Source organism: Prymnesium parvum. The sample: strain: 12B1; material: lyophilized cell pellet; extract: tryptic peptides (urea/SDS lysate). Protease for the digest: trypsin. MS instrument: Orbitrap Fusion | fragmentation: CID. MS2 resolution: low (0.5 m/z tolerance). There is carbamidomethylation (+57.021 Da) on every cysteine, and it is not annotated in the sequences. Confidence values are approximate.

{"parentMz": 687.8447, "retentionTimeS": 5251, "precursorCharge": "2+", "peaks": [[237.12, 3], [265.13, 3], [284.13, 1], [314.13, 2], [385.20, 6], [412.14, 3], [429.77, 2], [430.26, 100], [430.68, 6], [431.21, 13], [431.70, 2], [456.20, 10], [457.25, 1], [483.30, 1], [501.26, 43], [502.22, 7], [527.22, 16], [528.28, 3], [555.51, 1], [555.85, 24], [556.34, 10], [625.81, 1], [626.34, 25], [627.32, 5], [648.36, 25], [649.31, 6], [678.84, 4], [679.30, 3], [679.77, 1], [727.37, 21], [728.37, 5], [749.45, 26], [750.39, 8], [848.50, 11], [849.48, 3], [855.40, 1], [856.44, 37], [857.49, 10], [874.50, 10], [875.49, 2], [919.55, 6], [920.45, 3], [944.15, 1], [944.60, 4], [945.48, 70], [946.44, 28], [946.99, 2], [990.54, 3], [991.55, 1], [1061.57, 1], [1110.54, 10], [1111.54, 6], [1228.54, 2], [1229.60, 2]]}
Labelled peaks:
430.26,y(4)
501.26,y(5) +A
648.36,y(6) +F
749.45,y(7) +T
848.50,y(8) +V
919.55,y(9) +A
990.54,y(10) +A
314.13,b(3) +(+42.01)-AAE
385.20,b(4) +A
456.20,b(5) +A
527.22,b(6) +A
626.34,b(7) +V
727.37,b(8) +T
874.50,b(9) +F
945.48,b(10) +A
1228.54,b(13) +PGE
856.44,b(9)-H2O
678.84,prec-H2O^2
457.25,b(5)+i
502.22,y(5)+i
528.28,b(6)+i
627.32,b(7)+i
649.31,y(6)+i
728.37,b(8)+i
750.39,y(7)+i
849.48,y(8)+i
857.49,b(9)-H2O+i
875.49,b(9)+i
920.45,y(9)+i
946.44,b(10)+i
991.55,y(10)+i
1229.60,b(13)+i
Candidates:
- (+42.01)-AAEAAAVTFAPGEK	99%
Mods: acetylation on the N-terminus; Molecular formula: C61H95N15O21; Calculated monoisotopic mass: 1373.6827 Da; Intensity explained: 84%; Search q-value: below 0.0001; Source protein: HTH La-type RNA-binding domain-containing protein (AB1Y20_000339, A0AB34K7Y3); Location: 2-15; Stretches of unproven order: A1-E3, P11-E13